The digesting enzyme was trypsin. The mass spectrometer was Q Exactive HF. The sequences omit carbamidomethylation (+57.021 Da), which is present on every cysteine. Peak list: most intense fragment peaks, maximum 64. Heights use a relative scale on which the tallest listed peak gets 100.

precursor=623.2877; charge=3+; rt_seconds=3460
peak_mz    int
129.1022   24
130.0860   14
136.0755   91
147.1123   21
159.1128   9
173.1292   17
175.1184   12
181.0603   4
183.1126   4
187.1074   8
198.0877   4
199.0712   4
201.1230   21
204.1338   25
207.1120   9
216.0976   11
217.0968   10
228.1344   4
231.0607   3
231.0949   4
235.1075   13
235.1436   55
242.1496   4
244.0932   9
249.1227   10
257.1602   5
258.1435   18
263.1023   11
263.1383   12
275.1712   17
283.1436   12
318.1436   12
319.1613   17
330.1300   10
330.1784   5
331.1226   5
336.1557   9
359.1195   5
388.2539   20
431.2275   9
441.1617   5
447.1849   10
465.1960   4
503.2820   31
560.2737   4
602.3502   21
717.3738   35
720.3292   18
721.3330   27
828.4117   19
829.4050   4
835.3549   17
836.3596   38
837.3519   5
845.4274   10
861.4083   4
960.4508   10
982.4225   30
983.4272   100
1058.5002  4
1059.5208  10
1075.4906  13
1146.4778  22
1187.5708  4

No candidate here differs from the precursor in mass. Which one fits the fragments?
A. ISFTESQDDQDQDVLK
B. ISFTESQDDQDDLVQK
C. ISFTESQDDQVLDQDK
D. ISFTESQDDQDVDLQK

D - ISFTESQDDQDVDLQK.

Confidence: near certain
Peak annotations:
mz,ion
147.1123,y1+
275.1712,y2+
388.2539,y3+
503.2820,y4+
602.3502,y5+
717.3738,y6+
845.4274,y7+
960.4508,y8+
1075.4906,y9+
201.1230,b2+
129.1022,y1-H2O+
130.0860,y1-NH3+
257.1602,y2-H2O+
258.1435,y2-NH3+
828.4117,y7-NH3+
183.1126,b2-H2O+
330.1784,b3-H2O+
431.2275,b4-H2O+
560.2737,b5-H2O+
173.1292,a2+
318.1436,int(SFT-H2O)
330.1300,int(DVD)
331.1226,int(SQD)
336.1557,int(SFT)
359.1195,int(QDD)
465.1960,int(SFTE)